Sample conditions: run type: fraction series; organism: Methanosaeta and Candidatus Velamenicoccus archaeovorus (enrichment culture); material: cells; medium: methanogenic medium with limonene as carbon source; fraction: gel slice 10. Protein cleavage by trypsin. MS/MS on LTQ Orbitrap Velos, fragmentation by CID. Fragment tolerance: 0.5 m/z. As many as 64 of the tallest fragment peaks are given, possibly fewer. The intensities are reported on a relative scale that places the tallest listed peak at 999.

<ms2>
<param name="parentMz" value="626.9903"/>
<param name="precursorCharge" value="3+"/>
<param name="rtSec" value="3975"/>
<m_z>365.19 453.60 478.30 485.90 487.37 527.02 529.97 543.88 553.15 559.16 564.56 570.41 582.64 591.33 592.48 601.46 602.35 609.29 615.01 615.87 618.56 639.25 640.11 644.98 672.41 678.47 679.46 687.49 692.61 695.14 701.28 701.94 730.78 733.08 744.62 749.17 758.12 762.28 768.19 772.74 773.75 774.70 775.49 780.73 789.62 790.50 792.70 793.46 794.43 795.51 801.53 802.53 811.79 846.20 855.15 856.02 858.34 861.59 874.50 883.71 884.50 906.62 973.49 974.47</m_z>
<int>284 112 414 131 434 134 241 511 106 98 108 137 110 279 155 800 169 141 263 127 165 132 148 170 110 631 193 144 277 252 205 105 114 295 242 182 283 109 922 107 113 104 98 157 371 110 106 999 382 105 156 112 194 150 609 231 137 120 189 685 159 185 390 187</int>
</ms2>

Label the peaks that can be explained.
365.19 (y3) | 478.30 (y4) | 591.33 (y5) | 678.47 (y6) | 793.46 (y7) | 906.62 (y8) | 733.08 (y13^2) | 789.62 (y14^2) | 855.15 (y15^2) | 883.71 (y16^2) | 672.41 (b6) | 973.49 (b9) | 487.37 (b9^2) | 543.88 (b10^2) | 601.46 (b11^2) | 644.98 (b12^2) | 701.28 (b13^2) | 758.12 (b14^2) | 801.53 (b7 or b15^2) | 679.46 (y6 iso1) | 794.43 (y7 iso1) | 974.47 (b9 iso1)

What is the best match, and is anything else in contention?
LGMLKEEGDLDSILSMK
P(correct): 99%

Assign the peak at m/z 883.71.
The peak at m/z 883.71 is y16^2: the last 16 residues (GMLKEEGDLDSILSMK), charge 2+.

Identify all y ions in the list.
y3, y4, y5, y6, y7, y8, y13, y14, y15 and y16.

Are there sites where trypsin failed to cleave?
No cut occurred after K5, so the count is 1.